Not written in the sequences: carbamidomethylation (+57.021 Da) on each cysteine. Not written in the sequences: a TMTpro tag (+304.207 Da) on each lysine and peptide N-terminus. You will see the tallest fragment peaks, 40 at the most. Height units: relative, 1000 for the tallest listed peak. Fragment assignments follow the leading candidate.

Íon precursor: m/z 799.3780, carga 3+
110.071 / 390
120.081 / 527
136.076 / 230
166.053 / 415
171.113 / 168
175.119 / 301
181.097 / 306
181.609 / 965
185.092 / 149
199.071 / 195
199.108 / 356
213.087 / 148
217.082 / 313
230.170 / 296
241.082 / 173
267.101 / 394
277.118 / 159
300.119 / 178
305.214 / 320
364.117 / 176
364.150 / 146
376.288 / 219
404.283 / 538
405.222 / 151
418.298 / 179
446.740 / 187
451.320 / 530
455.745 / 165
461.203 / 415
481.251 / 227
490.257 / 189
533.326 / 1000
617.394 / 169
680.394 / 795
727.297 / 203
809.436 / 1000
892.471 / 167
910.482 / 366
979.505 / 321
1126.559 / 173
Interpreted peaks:
120.081	imm F
166.053	y1
171.113	int. TP-CO
181.097	int. TP-H2O
199.071	int. SE-H2O
199.108	int. TP
217.082	int. SE
267.101	y2
277.118	int. EF
305.214	whole tag
364.117	y3-H2O
364.150	int. TFD
376.288	a1
404.283	b1
461.203	int. PTFD
533.326	b2
680.394	b3
727.297	y6
809.436	b4
892.471	b5-H2O
910.482	b5
979.505	b6-H2O
1126.559	b7
Proposed peptides:
- VEFETSEEVDVTPTFDTM[Oxidation], 0.90
Mods: oxidation on M18
Formula: C98[13C]7H159N19[15N]2O40S
Mass error: +7.2 ppm
Explained intensity: 65%
Backbone bonds with an ion: 9 of 17
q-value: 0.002
Protein's organism: Homo sapiens
Peptide ends: one end was not made by the enzyme
Order not shown by the fragments: S6-E7, E8-T12, P13-D16

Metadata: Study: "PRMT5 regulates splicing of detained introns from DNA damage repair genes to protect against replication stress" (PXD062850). The sample was sourced from Homo sapiens. Urea lysis, reduction and alkylation, chloroform-methanol precipitation, LysC/trypsin digestion, TMT labelling, basic pH reversed-phase fractionation (96 concatenated to 24, 12 analysed), LC-MS/MS on Orbitrap Eclipse. Conditions of this sample: material: Merkel cell carcinoma cells. Proteolysis: trypsin. The mass spectrometer used was Orbitrap Eclipse, with HCD as the fragmentation method.